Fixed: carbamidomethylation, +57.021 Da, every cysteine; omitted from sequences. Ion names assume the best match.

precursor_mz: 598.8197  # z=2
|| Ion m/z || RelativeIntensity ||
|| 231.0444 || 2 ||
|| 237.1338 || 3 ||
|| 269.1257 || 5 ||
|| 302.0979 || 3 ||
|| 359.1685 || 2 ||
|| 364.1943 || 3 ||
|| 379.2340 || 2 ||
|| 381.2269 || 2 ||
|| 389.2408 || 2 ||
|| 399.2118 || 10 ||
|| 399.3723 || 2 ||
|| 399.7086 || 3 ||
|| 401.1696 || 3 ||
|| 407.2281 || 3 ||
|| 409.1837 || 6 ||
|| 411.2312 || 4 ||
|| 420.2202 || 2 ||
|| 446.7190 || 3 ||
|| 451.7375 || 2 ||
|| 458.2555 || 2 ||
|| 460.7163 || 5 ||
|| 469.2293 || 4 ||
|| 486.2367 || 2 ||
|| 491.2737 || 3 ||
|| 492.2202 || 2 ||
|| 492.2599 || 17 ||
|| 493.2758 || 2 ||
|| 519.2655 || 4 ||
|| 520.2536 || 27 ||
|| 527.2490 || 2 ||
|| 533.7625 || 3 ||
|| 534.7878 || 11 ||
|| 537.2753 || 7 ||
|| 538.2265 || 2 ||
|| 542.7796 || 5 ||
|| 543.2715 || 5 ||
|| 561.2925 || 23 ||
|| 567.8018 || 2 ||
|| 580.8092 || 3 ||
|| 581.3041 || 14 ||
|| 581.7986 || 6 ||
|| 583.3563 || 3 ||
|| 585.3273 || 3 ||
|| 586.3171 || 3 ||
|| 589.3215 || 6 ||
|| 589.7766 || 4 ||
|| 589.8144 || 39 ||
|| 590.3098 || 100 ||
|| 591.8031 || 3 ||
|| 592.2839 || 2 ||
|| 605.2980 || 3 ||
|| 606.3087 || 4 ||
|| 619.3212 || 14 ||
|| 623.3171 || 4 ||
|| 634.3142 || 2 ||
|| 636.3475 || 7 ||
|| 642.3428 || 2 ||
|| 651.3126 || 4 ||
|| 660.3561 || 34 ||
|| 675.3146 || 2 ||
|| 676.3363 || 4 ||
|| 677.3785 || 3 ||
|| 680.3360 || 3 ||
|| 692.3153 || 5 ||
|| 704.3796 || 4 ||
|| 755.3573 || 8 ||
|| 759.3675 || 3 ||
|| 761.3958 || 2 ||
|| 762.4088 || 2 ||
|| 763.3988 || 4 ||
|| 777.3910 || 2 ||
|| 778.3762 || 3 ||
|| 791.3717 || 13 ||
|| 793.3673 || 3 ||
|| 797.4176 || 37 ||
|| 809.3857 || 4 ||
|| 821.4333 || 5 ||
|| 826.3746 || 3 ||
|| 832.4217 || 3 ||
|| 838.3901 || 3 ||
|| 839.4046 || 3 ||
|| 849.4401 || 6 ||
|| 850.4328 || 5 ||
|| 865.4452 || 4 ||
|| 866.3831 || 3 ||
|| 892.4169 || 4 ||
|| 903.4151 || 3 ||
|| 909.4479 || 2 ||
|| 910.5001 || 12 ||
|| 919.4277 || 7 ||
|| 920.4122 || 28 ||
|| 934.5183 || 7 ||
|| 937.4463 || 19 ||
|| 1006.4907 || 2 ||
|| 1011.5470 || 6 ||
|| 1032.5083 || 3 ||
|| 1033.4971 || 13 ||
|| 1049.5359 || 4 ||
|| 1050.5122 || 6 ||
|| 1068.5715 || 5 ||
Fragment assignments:
- 389.2408: y3 +EIK
- 561.2925: y5 +GD
- 660.3561: y6 +V
- 797.4176: y7 +H
- 399.2118: y7 2+
- 910.5001: y8 +L
- 1011.5470: y9 +T
- 1068.5715: y10 +G
- 534.7878: y10 2+
- 537.2753: b5
- 636.3475: b6 +V
- 937.4463: b9 +GDE
- 1050.5122: b10 +I
- 543.2715: y5-H2O
- 642.3428: y6-H2O
- 269.1257: b3-H2O
- 519.2655: b5-H2O
- 520.2536: b5-NH3
- 619.3212: b6-NH3
- 676.3363: b7-NH3
- 791.3717: b8-NH3
- 919.4277: b9-H2O
- 920.4122: b9-NH3
- 1032.5083: b10-H2O
- 1033.4971: b10-NH3
- 909.4479: a9
- 589.8144: prec-H2O 2+
- 590.3098: prec-NH3 2+
- 237.1338: HV internal
- 302.0979: GDE internal
- 401.1696: VGDE internal
- 409.1837: HVGD internal
Putative peptide: QGTLHVGDEIK (almost certain, 99%)
Elemental formula: C51H85N15O18
Error: +4.3 ppm
Intensity explained: 65%
Bond coverage: 9 of 10
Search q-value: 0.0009
Observed mass: 1195.625 Da

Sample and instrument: The sample is from Adineta vaga. Conditions of this sample: material: whole animal soluble protein extract. The protease here was trypsin. These spectra were measured on timsTOF Pro.